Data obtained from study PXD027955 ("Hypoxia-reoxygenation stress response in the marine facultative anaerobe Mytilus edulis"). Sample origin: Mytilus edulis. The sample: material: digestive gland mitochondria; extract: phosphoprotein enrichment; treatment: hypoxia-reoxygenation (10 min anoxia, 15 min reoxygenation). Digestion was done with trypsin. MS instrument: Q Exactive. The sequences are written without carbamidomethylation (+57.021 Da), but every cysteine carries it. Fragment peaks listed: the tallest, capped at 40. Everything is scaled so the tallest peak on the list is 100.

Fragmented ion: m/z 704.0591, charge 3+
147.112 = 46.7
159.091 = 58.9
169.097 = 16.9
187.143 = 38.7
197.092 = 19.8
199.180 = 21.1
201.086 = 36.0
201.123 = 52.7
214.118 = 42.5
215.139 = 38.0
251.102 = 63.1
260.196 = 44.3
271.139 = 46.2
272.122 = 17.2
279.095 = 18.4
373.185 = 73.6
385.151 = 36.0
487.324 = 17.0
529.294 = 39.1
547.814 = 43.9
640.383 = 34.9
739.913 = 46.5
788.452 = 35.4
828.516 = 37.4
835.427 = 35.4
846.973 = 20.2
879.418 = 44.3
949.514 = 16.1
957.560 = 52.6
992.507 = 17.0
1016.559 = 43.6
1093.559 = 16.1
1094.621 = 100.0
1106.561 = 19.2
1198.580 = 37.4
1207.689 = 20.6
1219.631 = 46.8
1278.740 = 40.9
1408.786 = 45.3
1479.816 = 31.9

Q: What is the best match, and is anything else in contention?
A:
1. VNGFTIAEAIHEEVLNLIK (prob. 99%)

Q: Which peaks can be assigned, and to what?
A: 1094.621 (y9), 957.560 (y8), 147.112 (y1), 739.913 (y13++), 271.139 (b3), 260.196 (y2), 547.814 (y9++), 214.118 (b2), 1278.740 (y11), 187.143 (y3++), 215.139 (internal TI), 828.516 (y7), 201.086 (internal AE), 1207.689 (y10), 846.973 (y15++), 197.092 (b2-NH3), 272.122 (internal AEA), 487.324 (y4)

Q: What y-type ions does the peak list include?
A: y1, y2, y3, y4, y7, y8, y9, y10, y11, y13 and y15.

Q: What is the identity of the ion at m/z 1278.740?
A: The ion observed at m/z 1278.740 is y11. It represents the last 11 residues (AIHEEVLNLIK), charge 1+.

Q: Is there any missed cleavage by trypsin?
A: Missed sites: 0.

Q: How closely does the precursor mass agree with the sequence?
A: Since the calculated m/z is 704.0563, the error works out to +4.0 ppm.